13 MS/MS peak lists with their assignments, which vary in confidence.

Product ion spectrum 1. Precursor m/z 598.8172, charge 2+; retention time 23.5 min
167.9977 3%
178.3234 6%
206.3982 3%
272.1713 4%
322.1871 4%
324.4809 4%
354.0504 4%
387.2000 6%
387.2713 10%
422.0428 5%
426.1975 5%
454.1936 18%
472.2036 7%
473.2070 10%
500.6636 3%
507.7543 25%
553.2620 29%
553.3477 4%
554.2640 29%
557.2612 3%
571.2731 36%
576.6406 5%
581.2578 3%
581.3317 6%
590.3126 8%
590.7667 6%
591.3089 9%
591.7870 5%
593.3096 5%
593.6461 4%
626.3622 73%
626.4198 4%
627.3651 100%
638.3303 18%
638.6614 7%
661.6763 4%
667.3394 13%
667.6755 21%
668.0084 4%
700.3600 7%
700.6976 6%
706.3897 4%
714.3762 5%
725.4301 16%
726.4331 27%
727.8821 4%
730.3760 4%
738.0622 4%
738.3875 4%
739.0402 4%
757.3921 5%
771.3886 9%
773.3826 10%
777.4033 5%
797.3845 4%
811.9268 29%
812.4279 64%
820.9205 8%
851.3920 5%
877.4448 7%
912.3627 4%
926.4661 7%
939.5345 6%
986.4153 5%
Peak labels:
272.1713  y2
626.3622  y6
725.4301  y7
472.2036  b4
571.2731  b5
454.1936  b4-H2O
553.2620  b5-H2O
Likeliest peptide: EENVVPTGVPR
Confidence: 0.90
Matched intensity: 24%

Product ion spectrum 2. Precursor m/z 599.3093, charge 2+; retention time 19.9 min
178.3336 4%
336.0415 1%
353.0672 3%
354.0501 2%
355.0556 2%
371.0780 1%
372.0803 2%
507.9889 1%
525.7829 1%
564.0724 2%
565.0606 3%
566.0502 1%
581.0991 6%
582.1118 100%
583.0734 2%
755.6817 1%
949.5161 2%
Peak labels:
949.5161  b8
525.7829  b9(2+)
Likeliest peptide: LQQIHSEITE
Confidence: 0.60

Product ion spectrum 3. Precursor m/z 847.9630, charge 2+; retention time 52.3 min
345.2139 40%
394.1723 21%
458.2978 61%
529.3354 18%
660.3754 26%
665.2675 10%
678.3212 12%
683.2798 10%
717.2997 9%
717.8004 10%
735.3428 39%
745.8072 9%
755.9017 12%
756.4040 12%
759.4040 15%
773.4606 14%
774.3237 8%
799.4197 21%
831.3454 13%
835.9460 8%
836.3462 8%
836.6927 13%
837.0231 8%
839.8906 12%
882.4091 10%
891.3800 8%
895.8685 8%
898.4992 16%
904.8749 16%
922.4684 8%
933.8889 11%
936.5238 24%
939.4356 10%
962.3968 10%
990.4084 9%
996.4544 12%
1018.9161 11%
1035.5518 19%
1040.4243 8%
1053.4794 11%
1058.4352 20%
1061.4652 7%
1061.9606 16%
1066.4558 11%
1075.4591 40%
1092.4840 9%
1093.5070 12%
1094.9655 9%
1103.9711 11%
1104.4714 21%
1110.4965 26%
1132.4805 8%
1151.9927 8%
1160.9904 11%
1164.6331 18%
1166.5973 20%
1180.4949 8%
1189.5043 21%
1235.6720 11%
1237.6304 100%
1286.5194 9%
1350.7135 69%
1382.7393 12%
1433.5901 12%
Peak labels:
345.2139  y3
458.2978  y4
529.3354  y5
660.3754  y6
773.4606  y7
936.5238  y8
1164.6331  y10
1235.6720  y11
1382.7393  y12
755.9017  y13(2+)
759.4040  b7
922.4684  b8
1035.5518  b9
1166.5973  b10
1237.6304  b11
1350.7135  b12
756.4040  y13(2+) M+1
Likeliest peptide: AIQFADIYLMALPTK
Confidence: 0.99
Matched intensity: 44%
Species: Staphylococcus aureus

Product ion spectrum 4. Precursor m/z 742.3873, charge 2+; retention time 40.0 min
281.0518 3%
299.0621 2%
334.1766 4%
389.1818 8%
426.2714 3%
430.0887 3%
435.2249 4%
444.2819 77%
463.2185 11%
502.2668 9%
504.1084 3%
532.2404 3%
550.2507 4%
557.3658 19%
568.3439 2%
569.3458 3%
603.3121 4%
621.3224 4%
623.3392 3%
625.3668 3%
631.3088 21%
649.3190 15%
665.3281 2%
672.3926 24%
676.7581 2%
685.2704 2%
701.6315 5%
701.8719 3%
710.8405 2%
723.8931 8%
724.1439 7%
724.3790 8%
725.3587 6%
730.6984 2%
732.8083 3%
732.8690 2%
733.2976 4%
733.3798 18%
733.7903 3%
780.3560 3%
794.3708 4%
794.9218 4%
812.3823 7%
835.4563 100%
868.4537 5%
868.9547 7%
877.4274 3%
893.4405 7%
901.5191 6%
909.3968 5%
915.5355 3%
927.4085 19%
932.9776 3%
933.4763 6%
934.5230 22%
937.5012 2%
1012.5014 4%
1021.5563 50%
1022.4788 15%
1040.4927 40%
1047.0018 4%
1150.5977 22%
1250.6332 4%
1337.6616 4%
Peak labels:
444.2819  y4
557.3658  y5
672.3926  y6
835.4563  y7
934.5230  y8
1021.5563  y9
1150.5977  y10
334.1766  b3
463.2185  b4
550.2507  b5
649.3190  b6
812.3823  b7
927.4085  b8
1040.4927  b9
1250.6332  b11
1337.6616  b12
426.2714  y4-H2O
623.3392  y11-H2O(2+)
532.2404  b5-H2O
631.3088  b6-H2O
794.3708  b7-H2O
909.3968  b8-H2O
1022.4788  b9-H2O
435.2249  a4
621.3224  a6
1012.5014  a9
733.3798  parent-H2O(2+)
Likeliest peptide: YGLESVYDIPLSK
Confidence: 0.99
Matched intensity: 77%

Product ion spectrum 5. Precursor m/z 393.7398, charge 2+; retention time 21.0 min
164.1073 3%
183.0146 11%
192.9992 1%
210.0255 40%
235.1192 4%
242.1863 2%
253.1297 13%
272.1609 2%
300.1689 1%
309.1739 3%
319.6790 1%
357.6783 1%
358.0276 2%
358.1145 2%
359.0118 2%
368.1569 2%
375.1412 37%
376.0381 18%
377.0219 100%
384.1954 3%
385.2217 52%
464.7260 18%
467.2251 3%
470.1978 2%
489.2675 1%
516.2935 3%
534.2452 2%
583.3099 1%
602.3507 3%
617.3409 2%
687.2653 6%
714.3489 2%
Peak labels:
489.2675  y4
602.3507  y5
385.2217  parent-NH3(2+)
Likeliest peptide: ALILDNK
Confidence: 0.90
Matched intensity: 16%
Species: Staphylococcus aureus

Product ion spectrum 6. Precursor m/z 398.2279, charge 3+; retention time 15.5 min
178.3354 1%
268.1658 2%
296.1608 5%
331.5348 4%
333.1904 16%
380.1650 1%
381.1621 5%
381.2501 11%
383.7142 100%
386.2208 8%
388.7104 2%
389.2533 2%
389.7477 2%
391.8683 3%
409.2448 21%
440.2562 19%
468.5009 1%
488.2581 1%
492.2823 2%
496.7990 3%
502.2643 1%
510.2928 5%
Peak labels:
333.1904  y6(2+)
383.7142  y7(2+)
440.2562  y8(2+)
496.7990  y9(2+)
331.5348  y9(3+)
296.1608  b3-H2O
409.2448  b4-H2O
510.2928  b5-H2O
Likeliest peptide: EAIITGHPINK
Confidence: 0.90
Matched intensity: 80%
Species: Staphylococcus aureus

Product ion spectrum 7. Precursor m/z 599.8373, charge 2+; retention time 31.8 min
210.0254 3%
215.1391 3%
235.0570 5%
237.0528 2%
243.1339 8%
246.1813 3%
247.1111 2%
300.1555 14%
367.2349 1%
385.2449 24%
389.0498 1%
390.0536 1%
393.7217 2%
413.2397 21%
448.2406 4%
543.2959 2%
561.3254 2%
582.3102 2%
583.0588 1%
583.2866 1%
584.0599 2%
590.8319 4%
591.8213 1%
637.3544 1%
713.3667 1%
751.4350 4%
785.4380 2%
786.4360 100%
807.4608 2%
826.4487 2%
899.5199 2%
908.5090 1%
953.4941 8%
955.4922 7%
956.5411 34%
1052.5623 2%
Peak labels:
246.1813  y2
448.2406  y4
561.3254  y5
786.4360  y7
393.7217  y7(2+)
899.5199  y8
956.5411  y9
543.2959  y10(2+)
243.1339  b2
300.1555  b3
413.2397  b4
751.4350  b7
953.4941  b9
1052.5623  b10
215.1391  a2
385.2449  a4
590.8319  parent-H2O(2+)
Likeliest peptide: LEGLPQISDVK
Confidence: 0.99
Matched intensity: 86%
Species: Staphylococcus aureus

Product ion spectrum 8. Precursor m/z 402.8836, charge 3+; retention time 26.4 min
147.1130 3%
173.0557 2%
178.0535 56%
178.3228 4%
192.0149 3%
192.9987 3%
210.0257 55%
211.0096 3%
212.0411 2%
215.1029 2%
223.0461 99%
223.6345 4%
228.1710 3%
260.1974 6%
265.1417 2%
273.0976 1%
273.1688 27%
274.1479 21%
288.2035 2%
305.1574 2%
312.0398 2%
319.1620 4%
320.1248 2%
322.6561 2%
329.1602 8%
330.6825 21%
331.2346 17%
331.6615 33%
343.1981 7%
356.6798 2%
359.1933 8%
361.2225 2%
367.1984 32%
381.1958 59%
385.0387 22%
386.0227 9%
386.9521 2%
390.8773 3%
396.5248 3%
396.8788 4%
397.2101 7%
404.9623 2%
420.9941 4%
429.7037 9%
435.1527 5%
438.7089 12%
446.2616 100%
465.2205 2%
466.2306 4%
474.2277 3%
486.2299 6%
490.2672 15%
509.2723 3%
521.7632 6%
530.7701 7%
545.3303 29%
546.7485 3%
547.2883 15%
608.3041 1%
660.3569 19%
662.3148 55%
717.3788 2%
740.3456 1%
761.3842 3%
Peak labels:
147.1130  y1
260.1974  y2
331.2346  y3
446.2616  y4
223.6345  y4(2+)
545.3303  y5
273.1688  y5(2+)
660.3569  y6
330.6825  y6(2+)
717.3788  y7
359.1933  y7(2+)
228.1710  b2
343.1981  b3
490.2672  b4
547.2883  b5
274.1479  b5(2+)
662.3148  b6
331.6615  b6(2+)
761.3842  b7
381.1958  b7(2+)
438.7089  b8(2+)
474.2277  b9(2+)
530.7701  b10(2+)
265.1417  b5-H2O(2+)
322.6561  b6-H2O(2+)
429.7037  b8-H2O(2+)
465.2205  b9-H2O(2+)
521.7632  b10-H2O(2+)
396.8788  parent-H2O(3+)
397.2101  parent-NH3(3+)
173.0557  internal GD
215.1029  internal VD
320.1248  internal DFG
435.1527  internal DFGD
Likeliest peptide: KVDFGDVDALK
Confidence: 0.99
Matched intensity: 60%
Species: Staphylococcus aureus

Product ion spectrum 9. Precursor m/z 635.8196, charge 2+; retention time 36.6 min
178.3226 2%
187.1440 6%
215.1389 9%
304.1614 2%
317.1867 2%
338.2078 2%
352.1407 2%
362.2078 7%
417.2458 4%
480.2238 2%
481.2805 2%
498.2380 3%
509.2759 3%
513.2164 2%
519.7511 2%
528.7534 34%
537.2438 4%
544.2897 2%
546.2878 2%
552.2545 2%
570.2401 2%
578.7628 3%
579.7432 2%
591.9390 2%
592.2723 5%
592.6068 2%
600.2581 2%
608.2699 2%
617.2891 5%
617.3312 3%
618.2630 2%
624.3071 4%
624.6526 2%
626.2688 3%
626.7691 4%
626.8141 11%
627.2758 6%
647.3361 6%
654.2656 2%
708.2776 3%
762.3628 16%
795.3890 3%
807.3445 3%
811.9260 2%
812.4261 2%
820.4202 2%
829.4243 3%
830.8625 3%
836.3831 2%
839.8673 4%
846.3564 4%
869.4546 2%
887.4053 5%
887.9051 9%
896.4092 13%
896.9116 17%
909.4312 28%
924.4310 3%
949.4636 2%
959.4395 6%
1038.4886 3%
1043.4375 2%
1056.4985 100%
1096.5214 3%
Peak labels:
304.1614  y2
417.2458  y3
546.2878  y4
647.3361  y5
762.3628  y6
909.4312  y7
1056.4985  y8
528.7534  y8(2+)
215.1389  b2
362.2078  b3
509.2759  b4
624.3071  b5
1096.5214  b9
1038.4886  y8-H2O
519.7511  y8-H2O(2+)
836.3831  b7-H2O
949.4636  b8-H2O
187.1440  a2
481.2805  a4
626.8141  parent-H2O(2+)
Likeliest peptide: TIFFDTEIER
Confidence: 0.99
Matched intensity: 61%

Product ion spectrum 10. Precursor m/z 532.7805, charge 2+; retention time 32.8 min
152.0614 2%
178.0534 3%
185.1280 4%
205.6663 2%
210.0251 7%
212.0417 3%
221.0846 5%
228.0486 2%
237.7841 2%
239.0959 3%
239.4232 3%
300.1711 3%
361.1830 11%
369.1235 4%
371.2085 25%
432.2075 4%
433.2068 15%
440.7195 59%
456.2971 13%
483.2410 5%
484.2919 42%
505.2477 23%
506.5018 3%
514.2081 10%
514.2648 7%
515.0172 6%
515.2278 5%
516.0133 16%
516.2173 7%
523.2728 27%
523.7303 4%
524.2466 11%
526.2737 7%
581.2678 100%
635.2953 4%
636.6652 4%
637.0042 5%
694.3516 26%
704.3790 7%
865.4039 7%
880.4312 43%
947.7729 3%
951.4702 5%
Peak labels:
361.1830  y3
524.2466  y4
581.2678  y5
694.3516  y6
880.4312  y7
440.7195  y7(2+)
951.4702  y8
185.1280  b2
371.2085  b3
484.2919  b4
704.3790  b6
432.2075  y7-NH3(2+)
456.2971  a4
300.1711  internal WL
Likeliest peptide: IAWLGYGER
Confidence: 0.99
Matched intensity: 64%
Species: Staphylococcus aureus

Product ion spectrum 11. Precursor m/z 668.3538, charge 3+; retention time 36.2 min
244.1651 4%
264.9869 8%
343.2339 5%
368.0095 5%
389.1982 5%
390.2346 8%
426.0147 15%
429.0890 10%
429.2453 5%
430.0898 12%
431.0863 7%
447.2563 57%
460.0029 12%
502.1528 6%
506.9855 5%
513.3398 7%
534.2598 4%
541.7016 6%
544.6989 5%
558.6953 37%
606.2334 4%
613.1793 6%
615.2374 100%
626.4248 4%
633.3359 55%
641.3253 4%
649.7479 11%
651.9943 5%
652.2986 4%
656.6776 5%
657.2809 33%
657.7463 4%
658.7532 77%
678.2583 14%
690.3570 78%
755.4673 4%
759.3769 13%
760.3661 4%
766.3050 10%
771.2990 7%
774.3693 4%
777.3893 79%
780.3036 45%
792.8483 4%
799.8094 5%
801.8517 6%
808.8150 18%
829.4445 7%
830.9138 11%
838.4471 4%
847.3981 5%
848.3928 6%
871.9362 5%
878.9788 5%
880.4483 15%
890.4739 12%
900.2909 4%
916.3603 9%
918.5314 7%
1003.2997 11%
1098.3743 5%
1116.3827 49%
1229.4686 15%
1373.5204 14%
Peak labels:
244.1651  y2
343.2339  y3
513.3398  y5
626.4248  y6
755.4673  y7
918.5314  y8
838.4471  y16(2+)
641.3253  b6
829.4445  y16-H2O(2+)
878.9788  y17-H2O(2+)
Likeliest peptide: NNVELANTGTAYEIGIVPK
Confidence: 0.90
Matched intensity: 5%

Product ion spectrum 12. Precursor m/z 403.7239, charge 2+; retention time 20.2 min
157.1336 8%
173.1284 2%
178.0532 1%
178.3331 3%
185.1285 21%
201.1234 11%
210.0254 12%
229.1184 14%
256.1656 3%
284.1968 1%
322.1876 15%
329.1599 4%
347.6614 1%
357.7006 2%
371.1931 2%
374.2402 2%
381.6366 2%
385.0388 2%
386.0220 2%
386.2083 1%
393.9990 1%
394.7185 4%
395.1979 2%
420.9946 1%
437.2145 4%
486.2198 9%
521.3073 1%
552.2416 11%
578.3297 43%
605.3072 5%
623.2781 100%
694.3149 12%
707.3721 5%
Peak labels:
374.2402  y3
521.3073  y4
578.3297  y5
707.3721  y6
229.1184  b2
201.1234  a2
394.7185  parent-H2O(2+)
Likeliest peptide: VEGFLNK
Confidence: 0.95
Matched intensity: 26%

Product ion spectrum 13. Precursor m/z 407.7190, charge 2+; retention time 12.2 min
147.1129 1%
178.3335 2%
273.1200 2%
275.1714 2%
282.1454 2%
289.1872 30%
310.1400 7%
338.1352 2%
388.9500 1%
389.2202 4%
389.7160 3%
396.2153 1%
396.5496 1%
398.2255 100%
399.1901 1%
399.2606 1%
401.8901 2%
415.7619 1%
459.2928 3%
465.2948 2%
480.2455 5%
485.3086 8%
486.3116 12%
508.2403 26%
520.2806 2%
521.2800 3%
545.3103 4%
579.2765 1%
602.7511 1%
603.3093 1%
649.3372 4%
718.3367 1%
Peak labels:
147.1129  y1
289.1872  y3
459.2928  y5
338.1352  b3-H2O
508.2403  b5-H2O
579.2765  b6-H2O
Likeliest peptide: EPEGIAAK
Confidence: 0.85
Matched intensity: 26%
Species: Staphylococcus aureus

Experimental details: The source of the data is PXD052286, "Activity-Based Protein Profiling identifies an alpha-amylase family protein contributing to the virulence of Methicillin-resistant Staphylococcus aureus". Sample origin: Staphylococcus aureus. Activity-based protein profiling was used to find active retaining glycosidases in methicillin-resistant Staphylococcus aureus as possible drug targets. Live USA300 JE2 cells were labelled with a cocktail of three biotinylated glycosidase probes or with DMSO vehicle, in three biological replicates, and the probe-bound proteins were enriched on streptavidin and identified by LC-MS/MS. Candidate enzymes were then tested by CRISPRi silencing for growth, biofilm formation and virulence. Live cells labelled with biotinylated probes (2 µM) or DMSO, lysed in RIPA, streptavidin enrichment, on-bead trypsin digestion, C18 cleanup; nanoLC C18 60 min gradient, Orbitrap Exploris 480 DDA Top20; Proteome Discoverer 2.5. The sample: strain: USA300 JE2; material: cells; medium: tryptic soy agar with 100 mM MgCl2; time: 24 h growth; extract: streptavidin enrichment of probe-labelled proteins. The protease used was trypsin. The data were collected using CID fragmentation.